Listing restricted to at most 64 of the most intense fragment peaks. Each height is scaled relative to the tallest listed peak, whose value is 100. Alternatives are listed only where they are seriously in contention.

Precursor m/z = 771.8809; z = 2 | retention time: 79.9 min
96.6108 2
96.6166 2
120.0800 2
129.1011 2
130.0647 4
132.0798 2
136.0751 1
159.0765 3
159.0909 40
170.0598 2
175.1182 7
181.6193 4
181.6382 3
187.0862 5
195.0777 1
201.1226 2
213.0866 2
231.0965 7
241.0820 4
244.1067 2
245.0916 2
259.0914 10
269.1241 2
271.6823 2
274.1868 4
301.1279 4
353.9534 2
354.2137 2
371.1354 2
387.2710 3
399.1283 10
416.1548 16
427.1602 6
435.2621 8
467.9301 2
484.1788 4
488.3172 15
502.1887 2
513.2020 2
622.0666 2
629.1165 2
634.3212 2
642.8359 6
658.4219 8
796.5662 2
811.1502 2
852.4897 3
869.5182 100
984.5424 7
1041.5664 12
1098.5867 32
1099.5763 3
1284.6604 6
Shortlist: {"EEWGGDPNGITLVR": "high"}
Modifications: none
Elemental formula: C67H103N19O23
Mass error: -0.1 ppm
Measured neutral mass: 1541.747 Da
Termini: one end was not made by the enzyme
Ion assignments: 175.1182 [y1] | 274.1868 [y2] | 387.2710 [y3] | 488.3172 [y4] | 658.4219 [y6] | 869.5182 [y8] | 435.2621 [y8²⁺] | 984.5424 [y9] | 1041.5664 [y10] | 1098.5867 [y11] | 1284.6604 [y12] | 642.8359 [y12²⁺] | 259.0914 [b2] | 502.1887 [b4] | 852.4897 [y8-NH3] | 634.3212 [y12-NH3²⁺] | 241.0820 [b2-H2O] | 427.1602 [b3-H2O] | 484.1788 [b4-H2O] | 231.0965 [a2] | 213.0866 [internal DP] | 244.1067 [internal WG] | 269.1241 [internal PNG] | 301.1279 [internal WGG] | 416.1548 [internal WGGD] | 159.0909 [imm W]

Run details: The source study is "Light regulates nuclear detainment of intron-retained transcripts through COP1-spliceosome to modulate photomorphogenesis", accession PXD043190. Sample: Arabidopsis thaliana. Experimental condition: genotype: DCS1 overexpression (YFP tag); treatment: immunoprecipitation bait DCS1 (YFP tag). Enzyme used for proteolysis: trypsin. Note that the data were acquired on Orbitrap Fusion with HCD fragmentation.